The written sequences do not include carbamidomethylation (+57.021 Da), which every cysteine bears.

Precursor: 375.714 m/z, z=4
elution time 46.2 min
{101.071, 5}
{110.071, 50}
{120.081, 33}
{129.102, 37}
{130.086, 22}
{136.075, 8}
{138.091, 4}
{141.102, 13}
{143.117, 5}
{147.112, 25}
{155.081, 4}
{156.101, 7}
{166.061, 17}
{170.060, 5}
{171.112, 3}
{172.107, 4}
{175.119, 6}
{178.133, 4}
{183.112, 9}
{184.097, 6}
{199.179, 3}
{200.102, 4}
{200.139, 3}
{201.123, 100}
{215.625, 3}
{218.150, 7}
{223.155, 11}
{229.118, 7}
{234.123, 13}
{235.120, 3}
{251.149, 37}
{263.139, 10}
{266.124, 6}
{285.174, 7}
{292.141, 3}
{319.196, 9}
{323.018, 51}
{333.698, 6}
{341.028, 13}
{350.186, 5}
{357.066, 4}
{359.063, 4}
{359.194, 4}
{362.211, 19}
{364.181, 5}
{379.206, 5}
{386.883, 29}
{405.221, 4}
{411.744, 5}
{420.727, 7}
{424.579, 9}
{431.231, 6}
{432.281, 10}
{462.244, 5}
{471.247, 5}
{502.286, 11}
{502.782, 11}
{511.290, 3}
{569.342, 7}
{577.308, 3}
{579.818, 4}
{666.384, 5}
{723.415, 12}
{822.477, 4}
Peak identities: 147.112 = y1 +K, 218.150 = y2 +A, 319.196 = y3 +T, 432.281 = y4 +L, 569.342 = y5 +H, 285.174 = y5^2, 666.384 = y6 +P, 333.698 = y6^2, 723.415 = y7 +G, 362.211 = y7^2, 822.477 = y8 +V, 411.744 = y8^2, 511.290 = y10^2 +QA, 579.818 = y11^2 +H, 386.883 = y11^3, 424.579 = y12^3 +L, 229.118 = b2 +DL, 129.102 = y1-H2O, 130.086 = y1-NH3, 200.139 = y2-H2O, 502.286 = y10-H2O^2, 502.782 = y10-NH3^2, 201.123 = a2, 143.117 = AV-CO internal, 155.081 = GP internal, 171.112 = AV internal, 172.107 = QA-CO internal, 200.102 = QA internal, 223.155 = LH-CO internal, 235.120 = PH internal, 251.149 = LH internal, 266.124 = HQ internal, 292.141 = GPH internal, 379.206 = LHQ internal, 405.221 = GPHL internal, 101.071 = Q immonium, 110.071 = H immonium
Assignment: DLLHQAVGPHLTAK, almost certain, 99%
Theoretical neutral mass: 1498.8256 Da
Explained intensity: 66%
Cleavages seen: 11 of 13
Observed mass: 1498.827 Da

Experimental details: Taxonomy: Homo sapiens. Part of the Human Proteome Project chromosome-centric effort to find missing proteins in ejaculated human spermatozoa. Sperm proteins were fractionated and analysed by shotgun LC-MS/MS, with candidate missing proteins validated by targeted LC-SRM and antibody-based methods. Proteolytic enzyme: trypsin. The data were collected using HCD fragmentation.